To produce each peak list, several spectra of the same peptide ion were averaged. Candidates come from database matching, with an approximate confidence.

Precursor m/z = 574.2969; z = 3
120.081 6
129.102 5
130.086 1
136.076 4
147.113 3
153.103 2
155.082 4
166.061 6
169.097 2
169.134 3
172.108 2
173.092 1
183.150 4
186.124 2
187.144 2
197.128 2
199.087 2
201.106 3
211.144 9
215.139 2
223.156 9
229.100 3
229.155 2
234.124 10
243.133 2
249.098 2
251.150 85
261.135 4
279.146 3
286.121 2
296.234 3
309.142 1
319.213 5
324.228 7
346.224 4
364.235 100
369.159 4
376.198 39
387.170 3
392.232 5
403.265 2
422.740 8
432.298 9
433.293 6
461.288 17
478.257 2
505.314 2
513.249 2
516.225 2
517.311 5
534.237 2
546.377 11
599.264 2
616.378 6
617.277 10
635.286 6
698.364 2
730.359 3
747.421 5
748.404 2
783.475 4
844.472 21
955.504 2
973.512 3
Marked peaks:
mz,ion
844.47,y8
617.28,b6-H2O
422.74,y8++
616.38,y6
120.08,Imm-F
635.29,b6
517.31,y5
129.10,y1-H2O
747.42,y7
155.08,b2
369.16,b4-H2O
387.17,b4
730.36,b7-H2O
147.11,y1
973.51,y9
534.24,b5
955.50,y9-H2O
478.26,y9-H2O++
286.12,b3
403.27,y4
516.23,b5-H2O
513.25,internal PMVNA
130.09,y1-NH3
ID: PGMTFTIEPMVNAGKK
Confidence: 99%
Modified residues: none
Chemical formula: C76H125N19O22S2
Calculated monoisotopic mass: 1719.8688 Da
Share of listed intensity explained: 22%
Bonds covered: 12 of 15
Source protein: Methionine aminopeptidase (map, P0AE18)
Position in protein: 197-212

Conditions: The specimen is from Escherichia coli. Precursors were fragmented using HCD.